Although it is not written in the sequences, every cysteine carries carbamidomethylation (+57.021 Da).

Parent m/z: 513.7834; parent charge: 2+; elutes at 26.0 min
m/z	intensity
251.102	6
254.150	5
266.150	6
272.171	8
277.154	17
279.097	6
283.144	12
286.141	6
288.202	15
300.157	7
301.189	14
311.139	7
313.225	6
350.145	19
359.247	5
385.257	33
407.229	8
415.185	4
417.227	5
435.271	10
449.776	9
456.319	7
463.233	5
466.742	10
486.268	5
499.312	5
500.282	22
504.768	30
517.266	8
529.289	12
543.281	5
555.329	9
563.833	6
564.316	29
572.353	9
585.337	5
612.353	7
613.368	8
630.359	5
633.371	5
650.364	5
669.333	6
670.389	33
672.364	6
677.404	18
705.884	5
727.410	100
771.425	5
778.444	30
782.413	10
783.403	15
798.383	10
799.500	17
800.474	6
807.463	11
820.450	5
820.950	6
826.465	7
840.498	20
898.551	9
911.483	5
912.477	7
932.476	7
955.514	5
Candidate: ADLGGIDLRP, 0.99
Modifications: none; Formula: C44H75N13O15; Intensity explained: 37%; Cleavages seen: 9 of 9; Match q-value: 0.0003; From protein: AsmA family protein (MXAN_0182, Q1DFV8); Location: 456-465; Protein's organism: Myxococcus xanthus; Observed mass: 1025.552 Da; Termini: one end was not made by the enzyme; Residues whose order the peaks leave open: none
Marked peaks: y2 (272.171); y3 (385.257); y4 (500.282); y5 (613.368); y6 (670.389); y7 (727.410); y8 (840.498); y9 (955.514); b3 (300.157); b9 (911.483); precursor-H2O++ (504.768); internal DLG (286.141)

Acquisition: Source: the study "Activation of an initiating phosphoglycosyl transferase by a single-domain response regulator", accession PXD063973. Organism(s): Myxococcus xanthus DK 1622. Experimental condition: strain: DK1622 background; material: cells. Protein cleavage by trypsin. Mass spectrometer Orbitrap Exploris 480, fragmentation HCD.